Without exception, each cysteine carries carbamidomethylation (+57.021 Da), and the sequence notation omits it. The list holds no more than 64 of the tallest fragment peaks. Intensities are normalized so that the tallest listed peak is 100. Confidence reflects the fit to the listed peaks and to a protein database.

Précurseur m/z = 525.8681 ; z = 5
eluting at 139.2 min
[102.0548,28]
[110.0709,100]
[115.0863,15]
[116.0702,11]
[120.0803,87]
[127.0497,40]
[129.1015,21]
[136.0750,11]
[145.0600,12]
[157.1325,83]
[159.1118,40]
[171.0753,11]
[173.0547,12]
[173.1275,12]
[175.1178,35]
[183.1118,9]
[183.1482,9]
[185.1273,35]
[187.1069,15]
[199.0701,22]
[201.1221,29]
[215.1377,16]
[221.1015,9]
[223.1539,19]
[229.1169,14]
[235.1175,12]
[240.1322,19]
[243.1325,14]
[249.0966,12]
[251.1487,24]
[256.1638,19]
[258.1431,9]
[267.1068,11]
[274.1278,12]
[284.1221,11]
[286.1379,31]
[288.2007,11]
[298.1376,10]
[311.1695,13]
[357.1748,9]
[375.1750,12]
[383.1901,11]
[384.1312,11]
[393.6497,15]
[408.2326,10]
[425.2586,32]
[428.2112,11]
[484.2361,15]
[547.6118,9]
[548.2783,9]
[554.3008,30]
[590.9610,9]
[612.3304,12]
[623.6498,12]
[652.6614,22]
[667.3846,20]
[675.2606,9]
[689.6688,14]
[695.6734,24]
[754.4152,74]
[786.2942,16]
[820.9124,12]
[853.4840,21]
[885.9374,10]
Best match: GDLAAIESVEGPHHMDIVSLEHIR
ID confidence: confident
Modified residues: none | Elemental formula: C113H181N33O37S | Theoretical neutral mass: 2624.3017 Da | Matched intensity: 43% | Cleavages seen: 15 of 23 | Stretches of unproven order: G1-D2, V9-E10, G11-I17
What each peak is:
y1 175.1178
y2 288.2007
y3 425.2586
y4 554.3008
y5 667.3846
y6 754.4152
y7 853.4840
y14 2+ 820.9124
y14 3+ 547.6118
y16 3+ 623.6498
y17 3+ 652.6614
y18 3+ 695.6734
b2 173.0547
b3 286.1379
b4 357.1748
b5 428.2112
y3-NH3 408.2326
a2 145.0600
a3 258.1431
LAA internal 256.1638
EGP internal 284.1221
VEGP internal 383.1901
HMD internal 384.1312
imm. E 102.0548
imm. H 110.0709

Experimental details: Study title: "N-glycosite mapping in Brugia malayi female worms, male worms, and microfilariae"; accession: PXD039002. The sample material stems from Brugia malayi. The digesting enzyme was trypsin. Setup: Q Exactive, HCD.